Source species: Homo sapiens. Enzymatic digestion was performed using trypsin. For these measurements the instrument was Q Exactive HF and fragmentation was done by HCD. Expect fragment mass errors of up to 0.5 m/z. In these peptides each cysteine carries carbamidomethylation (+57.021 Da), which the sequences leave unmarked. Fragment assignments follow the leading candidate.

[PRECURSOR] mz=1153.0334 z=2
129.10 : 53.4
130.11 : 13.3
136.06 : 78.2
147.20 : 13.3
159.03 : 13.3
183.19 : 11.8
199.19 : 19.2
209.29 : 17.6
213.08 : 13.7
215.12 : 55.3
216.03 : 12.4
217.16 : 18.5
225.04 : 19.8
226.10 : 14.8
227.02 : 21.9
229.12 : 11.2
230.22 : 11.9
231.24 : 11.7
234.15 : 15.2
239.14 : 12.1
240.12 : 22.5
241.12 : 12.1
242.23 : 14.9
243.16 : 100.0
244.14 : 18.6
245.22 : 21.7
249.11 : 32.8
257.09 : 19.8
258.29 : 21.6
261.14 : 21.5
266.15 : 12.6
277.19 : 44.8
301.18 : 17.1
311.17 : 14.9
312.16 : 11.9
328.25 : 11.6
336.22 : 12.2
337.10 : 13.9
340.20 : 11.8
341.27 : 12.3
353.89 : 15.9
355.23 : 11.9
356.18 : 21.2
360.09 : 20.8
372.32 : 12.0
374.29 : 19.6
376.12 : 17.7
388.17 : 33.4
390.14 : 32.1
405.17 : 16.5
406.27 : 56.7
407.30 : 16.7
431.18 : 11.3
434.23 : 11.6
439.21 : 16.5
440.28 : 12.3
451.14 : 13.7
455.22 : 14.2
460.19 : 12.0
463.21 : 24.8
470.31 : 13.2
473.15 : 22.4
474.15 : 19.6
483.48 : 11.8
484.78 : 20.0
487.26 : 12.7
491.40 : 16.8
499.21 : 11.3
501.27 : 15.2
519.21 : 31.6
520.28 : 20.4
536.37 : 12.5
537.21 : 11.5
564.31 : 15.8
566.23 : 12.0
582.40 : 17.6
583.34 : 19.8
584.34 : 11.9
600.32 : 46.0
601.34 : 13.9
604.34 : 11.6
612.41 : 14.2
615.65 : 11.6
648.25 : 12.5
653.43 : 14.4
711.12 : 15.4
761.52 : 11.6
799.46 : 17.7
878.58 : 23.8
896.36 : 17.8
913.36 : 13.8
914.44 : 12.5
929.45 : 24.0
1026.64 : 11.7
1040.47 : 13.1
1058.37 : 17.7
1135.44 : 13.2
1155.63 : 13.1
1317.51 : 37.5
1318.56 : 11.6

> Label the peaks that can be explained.
m/z 129.10: y1-H2O
m/z 136.06: imm(Y)
m/z 147.20: y1
m/z 215.12: a2
m/z 225.04: b2-H2O
m/z 243.16: b2
m/z 261.14: y2
m/z 376.12: y3
m/z 388.17: b3-H2O
m/z 406.27: b3
m/z 407.30: b3 13C
m/z 463.21: y4
m/z 501.27: b4-H2O
m/z 519.21: b4
m/z 600.32: y5
m/z 601.34: y5 13C
m/z 604.34: a5
m/z 799.46: y7
m/z 896.36: y8-NH3
m/z 913.36: y8
m/z 1026.64: y9
m/z 1155.63: y10

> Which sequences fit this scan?
ELYLLMEEEEINAQHSDNK (99%)

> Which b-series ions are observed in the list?
b2, b3 and b4.

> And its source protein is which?
Microtubule cross-linking factor 2 (MTCL2, O94964), residues 944 to 962.